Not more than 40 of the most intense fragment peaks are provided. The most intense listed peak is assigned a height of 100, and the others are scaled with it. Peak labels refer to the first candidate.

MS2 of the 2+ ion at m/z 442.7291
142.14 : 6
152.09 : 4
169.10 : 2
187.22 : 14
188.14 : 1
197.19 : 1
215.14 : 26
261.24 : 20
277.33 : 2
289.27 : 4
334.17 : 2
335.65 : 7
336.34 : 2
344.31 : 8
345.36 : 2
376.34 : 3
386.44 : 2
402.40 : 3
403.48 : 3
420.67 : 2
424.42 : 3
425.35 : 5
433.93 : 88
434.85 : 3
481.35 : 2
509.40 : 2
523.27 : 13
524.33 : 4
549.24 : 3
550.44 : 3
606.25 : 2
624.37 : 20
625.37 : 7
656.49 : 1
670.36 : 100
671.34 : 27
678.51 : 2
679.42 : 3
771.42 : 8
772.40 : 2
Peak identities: 261.24 -> y_2 +NK, 376.34 -> y_3 +D, 523.27 -> y_4 +F, 670.36 -> y_5 +F, 335.65 -> y_5^2, 771.42 -> y_6 +T, 386.44 -> y_6^2, 215.14 -> b_2 +LT, 509.40 -> b_4 +FF, 624.37 -> b_5 +D, 197.19 -> b_2-18, 344.31 -> b_3-18, 606.25 -> b_5-18, 187.22 -> a_2, 481.35 -> a_4, 433.93 -> precursor-18^2, 524.33 -> y_4 isotope, 625.37 -> b_5 isotope, 671.34 -> y_5 isotope, 772.40 -> y_6 isotope
Candidates:
1) LTFFDNK, very strong, 99%
Modified residues: none
Chemical formula: C42H61N9O12
Calculated mass: 883.4440 Da
Precursor mass error: -0.4 ppm
Intensity explained: 86%
Backbone bonds with an ion: 5 of 6
Measured neutral mass: 883.444 Da

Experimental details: Organisms in this study: Bathymodiolus thermophilus and Bathymodiolus azoricus. The sample: material: gill tissue. Proteins were digested with trypsin. Fragments were measured at unit resolution, so match them within 0.5 m/z.